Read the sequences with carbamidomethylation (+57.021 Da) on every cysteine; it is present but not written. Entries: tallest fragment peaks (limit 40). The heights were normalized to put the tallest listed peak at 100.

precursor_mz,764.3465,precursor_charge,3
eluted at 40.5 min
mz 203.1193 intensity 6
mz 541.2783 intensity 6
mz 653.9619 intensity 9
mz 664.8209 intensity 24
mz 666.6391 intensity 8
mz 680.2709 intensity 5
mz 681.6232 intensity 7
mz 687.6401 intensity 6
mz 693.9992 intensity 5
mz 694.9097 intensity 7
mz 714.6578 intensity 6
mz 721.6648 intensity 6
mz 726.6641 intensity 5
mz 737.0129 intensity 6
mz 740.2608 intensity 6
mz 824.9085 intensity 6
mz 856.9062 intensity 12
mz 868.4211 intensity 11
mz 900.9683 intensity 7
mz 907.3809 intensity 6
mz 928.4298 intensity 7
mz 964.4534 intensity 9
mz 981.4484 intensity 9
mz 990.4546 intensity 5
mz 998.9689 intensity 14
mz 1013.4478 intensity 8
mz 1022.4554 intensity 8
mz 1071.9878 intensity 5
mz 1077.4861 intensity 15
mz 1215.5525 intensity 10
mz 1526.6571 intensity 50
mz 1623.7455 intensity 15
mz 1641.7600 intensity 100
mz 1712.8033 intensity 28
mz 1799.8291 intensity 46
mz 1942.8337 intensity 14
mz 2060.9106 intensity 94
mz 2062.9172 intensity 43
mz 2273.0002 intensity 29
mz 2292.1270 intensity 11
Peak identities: 964.45 y8, 1215.55 y10, 664.82 y11(2+), 1641.76 y14, 1712.80 y15, 856.91 y15(2+), 1799.83 y16, 653.96 y17(3+), 2060.91 y18, 687.64 y18(3+), 1623.75 y14-18, 824.91 y15-64(2+), 1942.83 y17-17, 1022.46 y18-17(2+), 1071.99 y19-17(2+), 203.12 a2
Peptide call: MVTCSAPTDIHNGFM(+15.99)TIHDK
Probability correct: 0.90
Modifications: oxidation on M15
Theoretical neutral mass: 2290.0181 Da
Precursor error: -0.2 ppm
Matched intensity: 58%
Bonds covered: 8 of 19
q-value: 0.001
Stretches of unproven order: M1-V2, P7-D9, H11-N12, G13-K20

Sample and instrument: The protease here was trypsin. Measured on timsTOF Pro.